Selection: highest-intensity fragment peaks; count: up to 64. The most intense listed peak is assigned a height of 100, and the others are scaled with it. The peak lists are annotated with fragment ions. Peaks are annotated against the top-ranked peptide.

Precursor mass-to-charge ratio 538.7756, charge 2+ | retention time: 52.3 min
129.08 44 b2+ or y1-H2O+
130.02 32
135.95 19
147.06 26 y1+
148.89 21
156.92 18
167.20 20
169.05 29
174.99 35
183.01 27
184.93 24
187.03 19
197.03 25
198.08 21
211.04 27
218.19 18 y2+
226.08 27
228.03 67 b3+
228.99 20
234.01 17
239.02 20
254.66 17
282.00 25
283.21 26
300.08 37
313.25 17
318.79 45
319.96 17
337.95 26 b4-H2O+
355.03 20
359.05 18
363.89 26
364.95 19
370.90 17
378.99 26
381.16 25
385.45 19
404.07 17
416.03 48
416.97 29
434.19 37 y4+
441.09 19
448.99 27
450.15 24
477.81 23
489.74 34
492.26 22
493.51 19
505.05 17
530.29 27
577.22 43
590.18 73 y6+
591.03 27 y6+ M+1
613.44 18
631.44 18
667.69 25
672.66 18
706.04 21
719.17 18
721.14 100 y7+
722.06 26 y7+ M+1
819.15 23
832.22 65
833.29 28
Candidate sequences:
#1 GAVQMGVDTAK	very high
Elemental formula: C44H77N13O16S | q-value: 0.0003 | Protein's organism: Homo sapiens | Observed mass: 1075.537 Da | Order taken from the database: G1-V3, G6-V7, D8-T9

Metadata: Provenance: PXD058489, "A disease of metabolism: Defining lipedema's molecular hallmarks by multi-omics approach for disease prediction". Organism: Homo sapiens. Enzyme: trypsin. Instrument of acquisition: Orbitrap Fusion Lumos. Fragment m/z values are accurate only to about 0.5.